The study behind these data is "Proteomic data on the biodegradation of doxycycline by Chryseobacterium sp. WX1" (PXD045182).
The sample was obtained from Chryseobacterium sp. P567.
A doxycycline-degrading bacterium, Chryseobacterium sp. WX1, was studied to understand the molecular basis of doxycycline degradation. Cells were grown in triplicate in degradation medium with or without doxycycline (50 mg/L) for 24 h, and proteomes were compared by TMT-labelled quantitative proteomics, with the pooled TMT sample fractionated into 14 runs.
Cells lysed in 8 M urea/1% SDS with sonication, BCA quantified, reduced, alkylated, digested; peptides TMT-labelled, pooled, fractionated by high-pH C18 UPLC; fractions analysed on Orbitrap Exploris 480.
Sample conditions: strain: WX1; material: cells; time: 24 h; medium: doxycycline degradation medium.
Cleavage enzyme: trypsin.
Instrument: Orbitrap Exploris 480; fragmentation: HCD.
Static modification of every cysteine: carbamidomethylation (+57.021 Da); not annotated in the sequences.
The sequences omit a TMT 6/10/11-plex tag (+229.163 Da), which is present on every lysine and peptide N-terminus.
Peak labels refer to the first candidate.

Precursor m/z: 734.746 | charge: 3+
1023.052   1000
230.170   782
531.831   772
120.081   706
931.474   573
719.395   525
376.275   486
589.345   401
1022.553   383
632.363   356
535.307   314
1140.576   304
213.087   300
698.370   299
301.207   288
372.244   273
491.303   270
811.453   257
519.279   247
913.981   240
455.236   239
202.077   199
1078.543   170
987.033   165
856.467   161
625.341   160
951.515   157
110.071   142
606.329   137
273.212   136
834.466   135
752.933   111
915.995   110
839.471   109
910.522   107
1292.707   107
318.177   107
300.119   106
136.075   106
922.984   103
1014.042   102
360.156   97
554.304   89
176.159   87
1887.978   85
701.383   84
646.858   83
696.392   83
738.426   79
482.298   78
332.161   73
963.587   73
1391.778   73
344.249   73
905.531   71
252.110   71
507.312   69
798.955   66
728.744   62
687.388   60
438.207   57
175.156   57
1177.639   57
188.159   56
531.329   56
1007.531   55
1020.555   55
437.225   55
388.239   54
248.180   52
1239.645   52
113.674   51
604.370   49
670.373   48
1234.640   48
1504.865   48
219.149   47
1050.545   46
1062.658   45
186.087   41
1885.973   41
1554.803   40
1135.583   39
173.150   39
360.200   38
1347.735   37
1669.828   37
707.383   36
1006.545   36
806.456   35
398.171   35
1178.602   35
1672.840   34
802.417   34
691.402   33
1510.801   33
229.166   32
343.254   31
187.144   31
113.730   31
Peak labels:
376.28 y1 +K
491.30 y2 +D
606.33 y3 +D
963.59 y4 +K
482.30 y4++
1062.66 y5 +V
531.83 y5++
589.35 y6++ +D
1292.71 y7 +D
646.86 y7++
1391.78 y8 +V
696.39 y8++
1504.87 y9 +L
752.93 y9++
834.47 y10++ +Y
916.00 y11++ +Y
951.52 y12++ +A
301.21 b1 +A
372.24 b2 +A
535.31 b3 +Y
698.37 b4 +Y
811.45 b5 +L
910.52 b6 +V
1140.58 b8 +DD
1239.65 b9 +V
798.96 b10++ +K
856.47 b11++ +D
913.98 b12++ +D
687.39 y8-H2O++
1007.53 b7-H2O
273.21 a1
344.25 a2
507.31 a3
670.37 a4
728.74 p-H2O+++
398.17 internal AYY
136.08 Imm-Y
230.17 intact tag
Proposed sequence: AAYYLVDDVKDDK, probability 0.99
Modified residues: only the fixed ones
Formula: C92[13C]12H163N18[15N]3O30
Cleavages seen: 12 of 12
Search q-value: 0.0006
Order taken from the database: none